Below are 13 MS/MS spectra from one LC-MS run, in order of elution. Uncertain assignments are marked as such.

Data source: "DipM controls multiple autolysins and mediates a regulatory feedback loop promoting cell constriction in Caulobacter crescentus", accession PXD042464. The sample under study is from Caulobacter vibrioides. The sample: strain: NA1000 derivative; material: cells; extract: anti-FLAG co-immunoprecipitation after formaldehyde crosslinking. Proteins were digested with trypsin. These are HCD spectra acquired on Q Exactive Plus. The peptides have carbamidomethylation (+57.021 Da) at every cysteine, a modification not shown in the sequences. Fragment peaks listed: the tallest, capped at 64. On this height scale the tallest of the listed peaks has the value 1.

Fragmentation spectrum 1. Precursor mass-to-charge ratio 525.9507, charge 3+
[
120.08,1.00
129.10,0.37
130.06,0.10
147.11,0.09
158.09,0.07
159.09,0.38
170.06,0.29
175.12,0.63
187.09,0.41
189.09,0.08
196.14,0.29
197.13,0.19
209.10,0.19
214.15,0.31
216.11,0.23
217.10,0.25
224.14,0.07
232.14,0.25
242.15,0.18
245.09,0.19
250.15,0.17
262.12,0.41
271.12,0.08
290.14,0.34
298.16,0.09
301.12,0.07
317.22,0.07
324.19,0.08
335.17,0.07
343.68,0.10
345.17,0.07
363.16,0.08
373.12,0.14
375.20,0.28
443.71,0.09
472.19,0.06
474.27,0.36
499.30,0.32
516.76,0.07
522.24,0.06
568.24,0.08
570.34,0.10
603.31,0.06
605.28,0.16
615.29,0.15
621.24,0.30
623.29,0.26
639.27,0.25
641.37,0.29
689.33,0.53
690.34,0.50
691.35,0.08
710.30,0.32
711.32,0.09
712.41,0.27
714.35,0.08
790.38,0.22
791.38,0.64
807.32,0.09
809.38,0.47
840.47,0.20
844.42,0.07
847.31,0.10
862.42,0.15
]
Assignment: AHAGGQTIQAAAPLNR
Confidence: 99%
Modifications: none
Elemental formula: C66H110N24O21
Fragment ions:
[
120.08,1.00 <?>
129.10,0.37 <?>
130.06,0.10 <?>
147.11,0.09 <?>
158.09,0.07 <y1-NH3+>
159.09,0.38 <?>
170.06,0.29 <?>
175.12,0.63 <y1+>
187.09,0.41 <?>
189.09,0.08 <?>
196.14,0.29 <?>
197.13,0.19 <?>
209.10,0.19 <b2+>
214.15,0.31 <?>
216.11,0.23 <?>
217.10,0.25 <?>
224.14,0.07 <?>
232.14,0.25 <?>
242.15,0.18 <?>
245.09,0.19 <?>
250.15,0.17 <y4++>
262.12,0.41 <?>
271.12,0.08 <?>
290.14,0.34 <?>
298.16,0.09 <?>
301.12,0.07 <?>
317.22,0.07 <?>
324.19,0.08 <?>
335.17,0.07 <?>
343.68,0.10 <?>
345.17,0.07 <?>
363.16,0.08 <?>
373.12,0.14 <?>
375.20,0.28 <?>
443.71,0.09 <?>
472.19,0.06 <?>
474.27,0.36 <?>
499.30,0.32 <y4+>
516.76,0.07 <?>
522.24,0.06 <b6+>
568.24,0.08 <?>
570.34,0.10 <y5+>
603.31,0.06 <?>
605.28,0.16 <b7-H2O+>
615.29,0.15 <?>
621.24,0.30 <?>
623.29,0.26 <b7+>
639.27,0.25 <?>
641.37,0.29 <y6+>
689.33,0.53 <?>
690.34,0.50 <?>
691.35,0.08 <?>
710.30,0.32 <?>
711.32,0.09 <?>
712.41,0.27 <y7+>
714.35,0.08 <?>
790.38,0.22 <?>
791.38,0.64 <?>
807.32,0.09 <?>
809.38,0.47 <?>
840.47,0.20 <y8+>
844.42,0.07 <?>
847.31,0.10 <?>
862.42,0.15 <?>
]
Probable second peptide in the scan: WKGENVATSEVAER, charge 3, m/z 525.93; its peaks: y3+ 375.20, y4+ 474.27, y5+ 603.31, b5+ 615.29, y6+ 690.34, b6+ 714.35, y7+ 791.38, y8+ 862.42

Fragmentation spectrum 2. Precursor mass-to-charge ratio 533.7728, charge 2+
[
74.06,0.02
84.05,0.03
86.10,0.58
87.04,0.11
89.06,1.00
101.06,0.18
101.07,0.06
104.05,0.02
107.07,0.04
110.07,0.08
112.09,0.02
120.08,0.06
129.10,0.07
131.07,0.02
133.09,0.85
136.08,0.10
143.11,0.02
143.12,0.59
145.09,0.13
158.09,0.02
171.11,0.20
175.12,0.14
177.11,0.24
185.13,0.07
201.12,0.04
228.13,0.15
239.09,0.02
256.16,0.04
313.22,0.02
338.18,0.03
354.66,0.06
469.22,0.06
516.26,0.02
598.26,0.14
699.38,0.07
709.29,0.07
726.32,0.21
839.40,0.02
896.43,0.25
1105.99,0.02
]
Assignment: GLGLQEMYR
Confidence: 99%
Modifications: none
Elemental formula: C46H75N13O14S
Fragment ions:
[
74.06,0.02 <?>
84.05,0.03 <E-H2O immonium>
86.10,0.58 <L/I immonium>
87.04,0.11 <?>
89.06,1.00 <?>
101.06,0.18 <?>
101.07,0.06 <Q immonium>
104.05,0.02 <M immonium>
107.07,0.04 <?>
110.07,0.08 <?>
112.09,0.02 <R-NH3 immonium>
120.08,0.06 <?>
129.10,0.07 <?>
131.07,0.02 <?>
133.09,0.85 <?>
136.08,0.10 <Y immonium>
143.11,0.02 <?>
143.12,0.59 <a2+>
145.09,0.13 <?>
158.09,0.02 <y1-NH3+>
171.11,0.20 <b2+>
175.12,0.14 <y1+>
177.11,0.24 <?>
185.13,0.07 <?>
201.12,0.04 <?>
228.13,0.15 <b3+>
239.09,0.02 <?>
256.16,0.04 <?>
313.22,0.02 <?>
338.18,0.03 <y2+>
354.66,0.06 <y5-H2O++>
469.22,0.06 <y3+>
516.26,0.02 <?>
598.26,0.14 <y4+>
699.38,0.07 <?>
709.29,0.07 <y5-NH3+>
726.32,0.21 <y5+>
839.40,0.02 <y6+>
896.43,0.25 <y7+>
1105.99,0.02 <?>
]

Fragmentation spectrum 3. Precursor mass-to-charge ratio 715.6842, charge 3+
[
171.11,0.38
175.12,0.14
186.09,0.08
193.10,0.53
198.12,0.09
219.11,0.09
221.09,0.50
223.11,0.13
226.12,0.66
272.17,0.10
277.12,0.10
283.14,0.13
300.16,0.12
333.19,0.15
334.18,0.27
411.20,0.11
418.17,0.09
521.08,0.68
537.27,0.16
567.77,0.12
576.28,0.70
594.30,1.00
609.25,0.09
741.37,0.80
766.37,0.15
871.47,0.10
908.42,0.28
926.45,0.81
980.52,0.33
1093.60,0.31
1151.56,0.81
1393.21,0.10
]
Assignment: GLSYGAGSSLTPQGQFGGFSAR
Confidence: 90%
Modifications: none
Elemental formula: C94H141N27O31
Fragment ions:
[
171.11,0.38 <b2+>
175.12,0.14 <y1+>
186.09,0.08 <internal QG>
193.10,0.53 <internal YG-CO>
198.12,0.09 <internal PQ-CO>
219.11,0.09 <?>
221.09,0.50 <internal YG>
223.11,0.13 <?>
226.12,0.66 <internal PQ>
272.17,0.10 <?>
277.12,0.10 <?>
283.14,0.13 <internal PQG>
300.16,0.12 <?>
333.19,0.15 <y3+>
334.18,0.27 <?>
411.20,0.11 <internal PQGQ>
418.17,0.09 <?>
521.08,0.68 <?>
537.27,0.16 <y5+>
567.77,0.12 <y11-NH3++>
576.28,0.70 <y11++>
594.30,1.00 <y6+>
609.25,0.09 <?>
741.37,0.80 <y7+>
766.37,0.15 <?>
871.47,0.10 <?>
908.42,0.28 <?>
926.45,0.81 <y9+>
980.52,0.33 <?>
1093.60,0.31 <?>
1151.56,0.81 <y11+>
1393.21,0.10 <?>
]

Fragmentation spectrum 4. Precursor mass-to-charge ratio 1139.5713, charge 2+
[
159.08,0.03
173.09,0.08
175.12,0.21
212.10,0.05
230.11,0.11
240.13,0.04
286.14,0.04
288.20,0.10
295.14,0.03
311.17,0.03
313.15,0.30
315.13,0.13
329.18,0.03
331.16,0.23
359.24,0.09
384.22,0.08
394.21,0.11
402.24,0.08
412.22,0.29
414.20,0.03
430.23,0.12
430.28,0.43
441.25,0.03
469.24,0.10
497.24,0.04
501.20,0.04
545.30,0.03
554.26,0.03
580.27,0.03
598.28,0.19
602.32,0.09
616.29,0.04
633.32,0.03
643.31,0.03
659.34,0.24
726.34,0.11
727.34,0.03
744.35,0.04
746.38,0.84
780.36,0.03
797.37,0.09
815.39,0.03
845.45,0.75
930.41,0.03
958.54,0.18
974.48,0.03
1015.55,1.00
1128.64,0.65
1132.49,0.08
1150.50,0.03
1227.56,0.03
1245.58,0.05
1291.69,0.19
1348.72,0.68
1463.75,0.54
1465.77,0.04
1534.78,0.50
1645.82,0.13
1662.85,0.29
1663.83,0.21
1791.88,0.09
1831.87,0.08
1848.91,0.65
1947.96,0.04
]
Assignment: TAGTVGEQADGYLGIVSGGDAALR
Confidence: 99%
Modifications: none
Elemental formula: C96H156N28O36
Fragment ions:
[
159.08,0.03 <internal GT>
173.09,0.08 <b2+>
175.12,0.21 <y1+>
212.10,0.05 <b3-H2O+>
230.11,0.11 <b3+>
240.13,0.04 <?>
286.14,0.04 <internal VGE>
288.20,0.10 <y2+>
295.14,0.03 <?>
311.17,0.03 <?>
313.15,0.30 <b4-H2O+>
315.13,0.13 <internal GEQ>
329.18,0.03 <internal AGTV>
331.16,0.23 <b4+>
359.24,0.09 <y3+>
384.22,0.08 <?>
394.21,0.11 <?>
402.24,0.08 <a5+>
412.22,0.29 <b5-H2O+>
414.20,0.03 <internal VGEQ>
430.23,0.12 <b5+>
430.28,0.43 <y4+>
441.25,0.03 <?>
469.24,0.10 <b6-H2O+>
497.24,0.04 <?>
501.20,0.04 <?>
545.30,0.03 <y5+>
554.26,0.03 <?>
580.27,0.03 <?>
598.28,0.19 <b7-H2O+>
602.32,0.09 <y6+>
616.29,0.04 <b7+>
633.32,0.03 <?>
643.31,0.03 <?>
659.34,0.24 <y7+>
726.34,0.11 <b8-H2O+>
727.34,0.03 <?>
744.35,0.04 <b8+>
746.38,0.84 <y8+>
780.36,0.03 <?>
797.37,0.09 <b9-H2O+>
815.39,0.03 <b9+>
845.45,0.75 <y9+>
930.41,0.03 <b10+>
958.54,0.18 <y10+>
974.48,0.03 <y20++>
1015.55,1.00 <y11+>
1128.64,0.65 <y12+>
1132.49,0.08 <b12-H2O+>
1150.50,0.03 <b12+>
1227.56,0.03 <?>
1245.58,0.05 <b13-H2O+>
1291.69,0.19 <y13+>
1348.72,0.68 <y14+>
1463.75,0.54 <y15+>
1465.77,0.04 <?>
1534.78,0.50 <y16+>
1645.82,0.13 <y17-NH3+>
1662.85,0.29 <y17+>
1663.83,0.21 <?>
1791.88,0.09 <y18+>
1831.87,0.08 <y19-NH3+>
1848.91,0.65 <y19+>
1947.96,0.04 <y20+>
]

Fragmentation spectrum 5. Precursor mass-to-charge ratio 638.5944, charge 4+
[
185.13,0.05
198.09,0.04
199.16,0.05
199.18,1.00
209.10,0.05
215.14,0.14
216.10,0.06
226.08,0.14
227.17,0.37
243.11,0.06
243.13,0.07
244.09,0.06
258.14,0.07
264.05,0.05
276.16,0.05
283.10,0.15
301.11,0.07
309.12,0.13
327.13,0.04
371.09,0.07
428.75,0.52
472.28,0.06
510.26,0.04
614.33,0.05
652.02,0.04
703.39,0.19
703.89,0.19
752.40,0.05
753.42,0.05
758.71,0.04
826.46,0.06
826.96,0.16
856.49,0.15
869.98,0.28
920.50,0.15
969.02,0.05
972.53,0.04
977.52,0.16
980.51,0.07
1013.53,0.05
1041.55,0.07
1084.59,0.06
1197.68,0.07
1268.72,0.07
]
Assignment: LLENGANTSFVHALLDERVPVEK
Confidence: 99%
Modifications: none
Elemental formula: C113H183N31O36
Fragment ions:
[
185.13,0.05 <internal AL>
198.09,0.04 <internal NT-H2O>
199.16,0.05 <?>
199.18,1.00 <a2+>
209.10,0.05 <internal HA>
215.14,0.14 <internal LE-CO>
216.10,0.06 <internal NT>
226.08,0.14 <internal EN-H2O>
227.17,0.37 <b2+>
243.11,0.06 <internal NGA>
243.13,0.07 <internal LE>
244.09,0.06 <internal EN>
258.14,0.07 <y2-H2O+>
264.05,0.05 <?>
276.16,0.05 <y2+>
283.10,0.15 <internal ENG-H2O>
301.11,0.07 <internal ENG>
309.12,0.13 <?>
327.13,0.04 <?>
371.09,0.07 <?>
428.75,0.52 <y7++>
472.28,0.06 <y4+>
510.26,0.04 <b5-NH3+>
614.33,0.05 <?>
652.02,0.04 <y17+++>
703.39,0.19 <y12++>
703.89,0.19 <y12++ M+1>
752.40,0.05 <?>
753.42,0.05 <?>
758.71,0.04 <?>
826.46,0.06 <y14++>
826.96,0.16 <?>
856.49,0.15 <y7+>
869.98,0.28 <y15++>
920.50,0.15 <y16++>
969.02,0.05 <y17-NH3++>
972.53,0.04 <?>
977.52,0.16 <y17++>
980.51,0.07 <?>
1013.53,0.05 <?>
1041.55,0.07 <y19++>
1084.59,0.06 <y9+>
1197.68,0.07 <y10+>
1268.72,0.07 <y11+>
]

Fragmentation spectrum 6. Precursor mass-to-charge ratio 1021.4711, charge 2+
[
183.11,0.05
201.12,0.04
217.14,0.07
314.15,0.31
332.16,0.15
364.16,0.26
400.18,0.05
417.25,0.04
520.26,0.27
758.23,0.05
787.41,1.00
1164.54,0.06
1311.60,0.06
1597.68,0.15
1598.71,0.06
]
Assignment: VTMIGNDFDFDPGIGVCGK
Confidence: 90%
Modifications: only the fixed ones
Elemental formula: C89H136N22O29S2
Fragment ions:
[
183.11,0.05 <b2-H2O+>
201.12,0.04 <b2+>
217.14,0.07 <?>
314.15,0.31 <b3-H2O+>
332.16,0.15 <b3+>
364.16,0.26 <y3+>
400.18,0.05 <internal IGND>
417.25,0.04 <?>
520.26,0.27 <y5+>
758.23,0.05 <?>
787.41,1.00 <y8+>
1164.54,0.06 <y11+>
1311.60,0.06 <y12+>
1597.68,0.15 <y15+>
1598.71,0.06 <?>
]

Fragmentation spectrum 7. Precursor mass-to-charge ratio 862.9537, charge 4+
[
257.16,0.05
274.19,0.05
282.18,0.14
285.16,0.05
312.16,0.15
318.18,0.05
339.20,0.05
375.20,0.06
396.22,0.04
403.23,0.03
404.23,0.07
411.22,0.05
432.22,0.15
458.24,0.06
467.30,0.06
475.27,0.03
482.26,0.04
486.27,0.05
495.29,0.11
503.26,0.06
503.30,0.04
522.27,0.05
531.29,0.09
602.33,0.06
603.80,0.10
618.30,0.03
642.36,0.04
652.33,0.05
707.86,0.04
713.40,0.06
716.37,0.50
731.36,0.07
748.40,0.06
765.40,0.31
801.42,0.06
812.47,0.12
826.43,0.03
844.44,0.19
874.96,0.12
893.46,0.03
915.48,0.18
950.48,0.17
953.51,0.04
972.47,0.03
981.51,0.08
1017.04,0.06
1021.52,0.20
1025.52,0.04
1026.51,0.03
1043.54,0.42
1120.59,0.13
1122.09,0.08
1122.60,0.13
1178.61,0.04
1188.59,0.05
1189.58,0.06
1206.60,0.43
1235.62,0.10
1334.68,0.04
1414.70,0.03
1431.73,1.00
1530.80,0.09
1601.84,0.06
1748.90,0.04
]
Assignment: KGLSDETLAQYPLAGGVFAVPVDVAGQPQHEVR
Confidence: 99%
Modifications: none
Elemental formula: C154H242N42O48
Fragment ions:
[
257.16,0.05 <y2-NH3+>
274.19,0.05 <y2+>
282.18,0.14 <b3-NH3+>
285.16,0.05 <internal AGGV>
312.16,0.15 <internal PVD>
318.18,0.05 <internal VFA>
339.20,0.05 <internal PLAG>
375.20,0.06 <internal GVFA>
396.22,0.04 <internal PLAGG>
403.23,0.03 <y3+>
404.23,0.07 <?>
411.22,0.05 <internal VPVD>
432.22,0.15 <?>
458.24,0.06 <b9++>
467.30,0.06 <?>
475.27,0.03 <?>
482.26,0.04 <internal PVDVA>
486.27,0.05 <?>
495.29,0.11 <internal PLAGGV>
503.26,0.06 <?>
503.30,0.04 <?>
522.27,0.05 <b10++>
531.29,0.09 <?>
602.33,0.06 <?>
603.80,0.10 <b11++>
618.30,0.03 <y11++>
642.36,0.04 <?>
652.33,0.05 <b12++>
707.86,0.04 <y13-NH3++>
713.40,0.06 <?>
716.37,0.50 <y13++>
731.36,0.07 <b7+>
748.40,0.06 <y22+++>
765.40,0.31 <y6+>
801.42,0.06 <?>
812.47,0.12 <?>
826.43,0.03 <b8-H2O+>
844.44,0.19 <b8+>
874.96,0.12 <y16++>
893.46,0.03 <y7+>
915.48,0.18 <b9+>
950.48,0.17 <y8+>
953.51,0.04 <?>
972.47,0.03 <?>
981.51,0.08 <y19++>
1017.04,0.06 <y20++>
1021.52,0.20 <y9+>
1025.52,0.04 <b10-H2O+>
1026.51,0.03 <b10-NH3+>
1043.54,0.42 <b10+>
1120.59,0.13 <y10+>
1122.09,0.08 <y22++>
1122.60,0.13 <y22++ M+1>
1178.61,0.04 <a11+>
1188.59,0.05 <b11-H2O+>
1189.58,0.06 <b11-NH3+>
1206.60,0.43 <b11+>
1235.62,0.10 <y11+>
1334.68,0.04 <y12+>
1414.70,0.03 <y13-NH3+>
1431.73,1.00 <y13+>
1530.80,0.09 <y14+>
1601.84,0.06 <?>
1748.90,0.04 <y16+>
]

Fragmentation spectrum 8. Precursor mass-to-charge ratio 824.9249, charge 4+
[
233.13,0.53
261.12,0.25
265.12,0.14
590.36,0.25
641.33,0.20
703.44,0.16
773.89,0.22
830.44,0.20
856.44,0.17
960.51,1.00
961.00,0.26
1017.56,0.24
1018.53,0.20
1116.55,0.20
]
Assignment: ELKLEQDPYFNPYLSNAEGAGAWLSTVRK
Confidence: 90%
Modifications: none
Elemental formula: C150H226N38O46
Fragment ions:
[
233.13,0.53 <internal PY-CO>
261.12,0.25 <internal PY>
265.12,0.14 <?>
590.36,0.25 <y5+>
641.33,0.20 <?>
703.44,0.16 <y6+>
773.89,0.22 <y15++>
830.44,0.20 <y16++>
856.44,0.17 <b7+>
960.51,1.00 <y18++>
961.00,0.26 <?>
1017.56,0.24 <?>
1018.53,0.20 <?>
1116.55,0.20 <b9+>
]

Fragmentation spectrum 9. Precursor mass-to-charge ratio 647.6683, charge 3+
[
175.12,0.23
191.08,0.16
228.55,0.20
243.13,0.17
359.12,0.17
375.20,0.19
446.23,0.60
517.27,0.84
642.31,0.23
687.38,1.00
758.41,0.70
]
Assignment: IAVNDELGELEAGLAAAER
Confidence: 90%
Modifications: none
Elemental formula: C82H137N23O31
Fragment ions:
[
175.12,0.23 <y1+>
191.08,0.16 <?>
228.55,0.20 <?>
243.13,0.17 <internal EL>
359.12,0.17 <internal NDE>
375.20,0.19 <y3+>
446.23,0.60 <y4+>
517.27,0.84 <y5+>
642.31,0.23 <b6+>
687.38,1.00 <y7+>
758.41,0.70 <y8+>
]

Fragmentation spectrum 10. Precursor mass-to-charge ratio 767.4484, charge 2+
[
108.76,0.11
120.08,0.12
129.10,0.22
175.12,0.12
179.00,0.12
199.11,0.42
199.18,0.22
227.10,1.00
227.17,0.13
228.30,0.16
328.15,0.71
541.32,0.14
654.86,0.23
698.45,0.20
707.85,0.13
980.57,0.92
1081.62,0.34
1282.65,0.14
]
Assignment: LLPETPANPLDLLK
Confidence: 90%
Modifications: none
Elemental formula: C71H120N16O21
Fragment ions:
[
108.76,0.11 <?>
120.08,0.12 <?>
129.10,0.22 <y1-H2O+>
175.12,0.12 <?>
179.00,0.12 <?>
199.11,0.42 <?>
199.18,0.22 <a2+>
227.10,1.00 <?>
227.17,0.13 <b2+>
228.30,0.16 <?>
328.15,0.71 <?>
541.32,0.14 <y10++>
654.86,0.23 <?>
698.45,0.20 <y6+>
707.85,0.13 <?>
980.57,0.92 <y9+>
1081.62,0.34 <y10+>
1282.65,0.14 <?>
]

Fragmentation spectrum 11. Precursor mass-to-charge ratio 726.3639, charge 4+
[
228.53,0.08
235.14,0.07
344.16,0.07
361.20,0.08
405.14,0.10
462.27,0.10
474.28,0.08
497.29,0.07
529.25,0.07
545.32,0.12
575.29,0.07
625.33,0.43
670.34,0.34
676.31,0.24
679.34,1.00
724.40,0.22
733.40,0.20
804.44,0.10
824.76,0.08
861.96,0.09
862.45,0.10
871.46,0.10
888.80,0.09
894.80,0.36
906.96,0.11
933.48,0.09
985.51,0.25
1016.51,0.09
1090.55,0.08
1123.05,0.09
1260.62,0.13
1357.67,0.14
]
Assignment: GMDTLALPM[Oxidation]VANFPAPPTEEASTAIWR
Confidence: 85%
Alternatives: GM[Oxidation]DTLALPMVANFPAPPTEEASTAIWR (5%)
Too few site-determining ions to place the modification firmly.
Modifications: oxidation on M9
Elemental formula: C129H200N32O40S2
Fragment ions, assuming the first:
[
228.53,0.08 <?>
235.14,0.07 <?>
344.16,0.07 <internal PM[Oxidation]V>
361.20,0.08 <y2+>
405.14,0.10 <b4+>
462.27,0.10 <?>
474.28,0.08 <y3+>
497.29,0.07 <?>
529.25,0.07 <?>
545.32,0.12 <y4+>
575.29,0.07 <?>
625.33,0.43 <?>
670.34,0.34 <y12-H2O++>
676.31,0.24 <internal PM[Oxidation]VANF>
679.34,1.00 <y12++>
724.40,0.22 <?>
733.40,0.20 <y6+>
804.44,0.10 <y7+>
824.76,0.08 <?>
861.96,0.09 <?>
862.45,0.10 <?>
871.46,0.10 <?>
888.80,0.09 <?>
894.80,0.36 <?>
906.96,0.11 <?>
933.48,0.09 <y8+>
985.51,0.25 <?>
1016.51,0.09 <?>
1090.55,0.08 <?>
1123.05,0.09 <?>
1260.62,0.13 <y11+>
1357.67,0.14 <y12+>
]
Probable second peptide in the scan: GYPLLDHHFTPRPGAAETAFVYSISR, charge 4, m/z 726.37; its peaks: y4+ 462.27, y5+ 625.33, y6+ 724.40, y7+ 871.46

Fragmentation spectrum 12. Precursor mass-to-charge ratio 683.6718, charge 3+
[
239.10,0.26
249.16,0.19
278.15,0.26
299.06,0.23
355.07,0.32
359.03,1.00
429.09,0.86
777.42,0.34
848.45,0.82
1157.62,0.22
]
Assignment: FGQGFGTTEYLASALIDMK
Confidence: 60%
Alternatives: another sequence or form (40%)
Fragment ions:
[
239.10,0.26 <?>
249.16,0.19 <?>
278.15,0.26 <y2+>
299.06,0.23 <?>
355.07,0.32 <?>
359.03,1.00 <?>
429.09,0.86 <?>
777.42,0.34 <y7+>
848.45,0.82 <y8+>
1157.62,0.22 <?>
]

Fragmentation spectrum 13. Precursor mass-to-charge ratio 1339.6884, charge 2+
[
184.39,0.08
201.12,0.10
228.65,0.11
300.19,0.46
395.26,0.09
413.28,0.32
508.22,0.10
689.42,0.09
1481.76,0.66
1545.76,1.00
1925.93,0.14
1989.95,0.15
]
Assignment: SLVLYIDDTLPNAEETALLVDM[Oxidation]AR
Confidence: 90%
Modifications: oxidation on M22
Elemental formula: C117H192N28O41S
Fragment ions:
[
184.39,0.08 <?>
201.12,0.10 <b2+>
228.65,0.11 <?>
300.19,0.46 <b3+>
395.26,0.09 <b4-H2O+>
413.28,0.32 <b4+>
508.22,0.10 <y4+>
689.42,0.09 <b6+>
1481.76,0.66 <y14-CH4SO+>
1545.76,1.00 <y14+>
1925.93,0.14 <?>
1989.95,0.15 <y18+>
]